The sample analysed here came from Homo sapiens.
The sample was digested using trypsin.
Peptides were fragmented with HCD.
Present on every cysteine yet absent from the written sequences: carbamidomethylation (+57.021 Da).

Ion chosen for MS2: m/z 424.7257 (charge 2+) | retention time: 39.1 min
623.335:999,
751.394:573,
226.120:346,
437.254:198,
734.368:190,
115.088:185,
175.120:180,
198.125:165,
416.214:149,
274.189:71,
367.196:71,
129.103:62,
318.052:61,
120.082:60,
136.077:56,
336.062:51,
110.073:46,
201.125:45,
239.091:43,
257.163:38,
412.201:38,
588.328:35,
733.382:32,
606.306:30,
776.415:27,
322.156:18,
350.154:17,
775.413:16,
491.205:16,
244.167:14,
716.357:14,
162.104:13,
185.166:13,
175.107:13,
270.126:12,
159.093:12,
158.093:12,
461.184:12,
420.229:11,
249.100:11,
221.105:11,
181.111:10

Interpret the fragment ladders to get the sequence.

Converting the precursor at m/z 424.7257 (2+) to neutral mass gives 847.437 Da.

The y ions, taken from the C-terminus, build up from water plus a proton (19.018):
y1 175.120: +156.102 = R
y2 274.189: +99.069 = V
y3 437.254: +163.065 = Y
y4 623.335: +186.081 = W
y5 751.394: +128.059 = Q
Gap between the last y ion and the whole peptide (MH+): 97.05 = P

Starting from a proton (1.007), the b series reads from the N-terminus:
b2 226.120: +225.113 = a gap that may be P + Q (this step gives no order)
b3 412.201: +186.081 = W
Delta mass, final b ion to full peptide (MH+ minus water): 418.23 = an unread stretch

PQWYVR, calculated mass 847.434 Da, is the peptide that was matched.

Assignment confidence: confident, 99%
Peak labels: Imm-Y = 136.077; y1-NH3 = 158.093; Imm-W = 159.093; y1 = 175.120; a2 = 198.125; b2 = 226.120; y2-NH3 = 257.163; y2 = 274.189; int WY-CO = 322.156; int WY = 350.154; b3 = 412.201; parent-NH3++ = 416.214; y3-NH3 = 420.229; y3 = 437.254; y4-NH3 = 606.306; y4 = 623.335; y5-NH3 = 734.368; y5 = 751.394